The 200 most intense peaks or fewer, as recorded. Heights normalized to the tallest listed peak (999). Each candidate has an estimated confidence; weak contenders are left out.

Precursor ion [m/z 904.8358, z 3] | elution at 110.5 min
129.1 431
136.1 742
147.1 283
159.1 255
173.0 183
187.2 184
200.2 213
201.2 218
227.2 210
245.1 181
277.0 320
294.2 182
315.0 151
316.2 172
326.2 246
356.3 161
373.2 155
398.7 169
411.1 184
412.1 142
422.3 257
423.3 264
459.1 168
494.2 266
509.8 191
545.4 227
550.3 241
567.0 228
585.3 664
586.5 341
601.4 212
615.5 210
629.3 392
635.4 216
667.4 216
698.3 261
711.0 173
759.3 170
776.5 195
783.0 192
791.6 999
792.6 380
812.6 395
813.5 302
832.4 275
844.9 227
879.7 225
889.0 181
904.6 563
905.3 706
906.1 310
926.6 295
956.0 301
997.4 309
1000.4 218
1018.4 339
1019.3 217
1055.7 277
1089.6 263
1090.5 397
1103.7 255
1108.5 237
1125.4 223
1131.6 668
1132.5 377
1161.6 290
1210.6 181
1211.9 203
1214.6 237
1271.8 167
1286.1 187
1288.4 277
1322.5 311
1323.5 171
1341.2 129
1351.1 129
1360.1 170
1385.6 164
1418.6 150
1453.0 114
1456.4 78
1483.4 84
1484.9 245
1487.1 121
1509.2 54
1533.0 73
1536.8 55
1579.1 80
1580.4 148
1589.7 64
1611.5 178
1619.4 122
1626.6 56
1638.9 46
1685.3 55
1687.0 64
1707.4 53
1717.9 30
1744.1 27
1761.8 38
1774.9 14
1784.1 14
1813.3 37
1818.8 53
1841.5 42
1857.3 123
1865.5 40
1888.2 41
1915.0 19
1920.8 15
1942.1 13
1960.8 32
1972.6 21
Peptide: ADEAYLIGKGLPPVQAYLN(deam)IPDIIK - firm, 98%
Modifications: deamidation on N19
Chemical formula: C127H202N28O37
Calculated mass: 2711.4786 Da
Error: +2.6 ppm
Cleavages seen: 11 of 24
Protein: Pyruvate carboxylase (LOC108715122, A0A1L8GCZ4)
Residues: 80-104
Protein's organism: Xenopus laevis
Neutral mass: 2711.486 Da
Order taken from the database: A1-E3, A4-Y5, L6-G10, P13-A16, L18-N19, P21-D22
Explained peaks:
* 147.1 = y(1)
* 373.2 = y(3)
* 585.3 = y(5)
* 698.3 = y(6)
* 926.6 = y(8)
* 1089.6 = y(9)
* 545.4 = y(9)^2
* 1484.9 = y(13)
* 791.6 = y(14)^2
* 316.2 = b(3)
* 550.3 = b(5)
* 1018.4 = b(10)
* 509.8 = b(10)^2
* 1131.6 = b(11)
* 812.6 = b(16)^2
* 129.1 = y(1)-H2O
* 356.3 = y(3)-NH3
* 1000.4 = b(10)-H2O
* 1210.6 = b(12)-H2O
* 1055.7 = b(20)-H2O^2
* 1161.6 = b(22)-H2O^2
* 159.1 = a(2)
* 187.2 = b(2) or y(3)^2
* 136.1 = imm(Y)
* 586.5 = y(5)+i
* 1019.3 = b(10)+i
* 1132.5 = b(11)+i

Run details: Derived from Xenopus laevis. Experimental condition: material: egg extract; extract: biotinylated H3.3 N-terminal tail peptide pull-down, streptavidin beads. The peptides come from proteins digested with trypsin. MS2 spectra: HCD, acquired on Orbitrap Fusion. Fragment masses are of low resolution, good to about 0.5 m/z.